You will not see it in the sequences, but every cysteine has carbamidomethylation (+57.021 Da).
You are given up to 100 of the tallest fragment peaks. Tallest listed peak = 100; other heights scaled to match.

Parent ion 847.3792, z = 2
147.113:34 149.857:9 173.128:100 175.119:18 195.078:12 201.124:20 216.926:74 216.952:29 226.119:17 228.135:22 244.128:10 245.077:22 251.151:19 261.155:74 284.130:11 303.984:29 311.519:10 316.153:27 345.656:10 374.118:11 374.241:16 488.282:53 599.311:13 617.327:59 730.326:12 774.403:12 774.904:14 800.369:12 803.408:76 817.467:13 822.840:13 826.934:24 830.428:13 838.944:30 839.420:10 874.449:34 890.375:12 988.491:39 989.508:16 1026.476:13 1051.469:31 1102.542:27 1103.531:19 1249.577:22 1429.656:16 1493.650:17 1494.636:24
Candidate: SIDEM[+15.9949]NNAWENLNK
Chance of being right: 99%
Elemental formula: C70H108N20O27S | Precursor error: +1.5 ppm | Bonds covered: 12 of 13 | Protein match: Microtubule actin crosslinking factor 1 (MACF1, A0AAA9T0L5) | Taxon: Bos taurus
Marked peaks:
- 173.13: a2+
- 803.41: y6+
- 261.16: y2+
- 617.33: y5+
- 488.28: y4+
- 988.49: y8+
- 147.11: y1+
- 874.45: y7+
- 316.15: b3+
- 1102.54: y9+
- 245.08: internal-DE
- 228.14: internal-NL
- 1249.58: y10+
- 201.12: b2+
- 1493.65: y12+
- 374.24: y3+
- 599.31: y5-H2O+
- 244.13: y2-NH3+

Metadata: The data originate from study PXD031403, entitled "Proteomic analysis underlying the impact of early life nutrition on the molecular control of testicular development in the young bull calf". Organism of origin: Bos taurus. The proteins underwent trypsin digestion. Fragmentation by HCD; spectra measured on Q Exactive.